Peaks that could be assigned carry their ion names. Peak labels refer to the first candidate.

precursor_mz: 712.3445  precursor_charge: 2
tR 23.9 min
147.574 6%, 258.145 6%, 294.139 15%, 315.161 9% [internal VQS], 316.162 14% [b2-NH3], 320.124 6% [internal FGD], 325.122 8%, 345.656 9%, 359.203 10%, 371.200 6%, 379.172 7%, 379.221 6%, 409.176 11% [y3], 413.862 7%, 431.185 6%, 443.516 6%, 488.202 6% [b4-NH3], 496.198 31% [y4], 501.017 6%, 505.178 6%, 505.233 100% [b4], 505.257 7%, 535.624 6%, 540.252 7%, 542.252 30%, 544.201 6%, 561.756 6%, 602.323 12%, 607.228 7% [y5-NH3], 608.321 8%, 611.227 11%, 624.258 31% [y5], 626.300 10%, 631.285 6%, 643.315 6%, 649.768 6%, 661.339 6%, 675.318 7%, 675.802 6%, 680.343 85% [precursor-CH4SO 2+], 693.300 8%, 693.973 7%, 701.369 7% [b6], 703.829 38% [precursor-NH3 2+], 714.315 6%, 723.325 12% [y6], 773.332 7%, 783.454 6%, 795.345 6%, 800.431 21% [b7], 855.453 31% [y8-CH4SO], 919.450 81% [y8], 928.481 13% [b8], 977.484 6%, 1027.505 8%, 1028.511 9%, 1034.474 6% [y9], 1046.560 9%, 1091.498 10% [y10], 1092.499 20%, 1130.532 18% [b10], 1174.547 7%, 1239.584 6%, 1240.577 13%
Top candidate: [+57.0215]-KFGDPVVQSDM[+15.9949]K
Estimated confidence: 0.65
Could also be: anything else (0.35)

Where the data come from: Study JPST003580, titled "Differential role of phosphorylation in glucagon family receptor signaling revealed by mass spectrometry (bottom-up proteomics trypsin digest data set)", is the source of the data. The sample analysed here came from Homo sapiens. Sample details: strain: FreeStyle 293-F; material: cells; treatment: vehicle (DMSO); time: 10 min. The digest was prepared with trypsin.